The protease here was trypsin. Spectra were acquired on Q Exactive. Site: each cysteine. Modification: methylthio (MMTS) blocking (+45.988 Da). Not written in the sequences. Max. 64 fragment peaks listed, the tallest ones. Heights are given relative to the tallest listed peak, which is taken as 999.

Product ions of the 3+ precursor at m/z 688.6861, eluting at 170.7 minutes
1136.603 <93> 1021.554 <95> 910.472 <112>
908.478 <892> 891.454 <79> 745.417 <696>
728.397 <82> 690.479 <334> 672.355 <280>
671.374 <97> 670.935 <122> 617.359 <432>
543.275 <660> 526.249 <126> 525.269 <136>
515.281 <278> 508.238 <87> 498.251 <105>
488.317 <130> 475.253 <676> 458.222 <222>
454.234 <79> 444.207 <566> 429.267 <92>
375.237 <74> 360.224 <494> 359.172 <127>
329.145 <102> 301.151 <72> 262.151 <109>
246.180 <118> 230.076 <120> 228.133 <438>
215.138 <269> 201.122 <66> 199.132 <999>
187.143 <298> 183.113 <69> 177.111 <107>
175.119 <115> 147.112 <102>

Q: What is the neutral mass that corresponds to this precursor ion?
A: Computed: 2063.036 Da. Method: (m/z − 1.00728) × 3.

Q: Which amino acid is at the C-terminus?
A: Arginine [R].

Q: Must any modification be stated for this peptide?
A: No modifications to list.

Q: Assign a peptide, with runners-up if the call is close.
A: LNMLEEAQNLYQELLSR (confidence 0.99)

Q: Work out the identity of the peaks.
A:
y1	175.119
y2	262.151
y3	375.237
y4	488.317
y5	617.359
y6	745.417
y7	908.478
y8	1021.554
b2	228.133
b3	359.172
y6-NH3	728.397
y7-NH3	891.454
int. EAQ	329.145

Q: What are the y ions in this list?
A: y1, y2, y3, y4, y5, y6, y7 and y8.

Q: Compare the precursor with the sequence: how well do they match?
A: The expected m/z is 688.6859, making the error +0.4 ppm.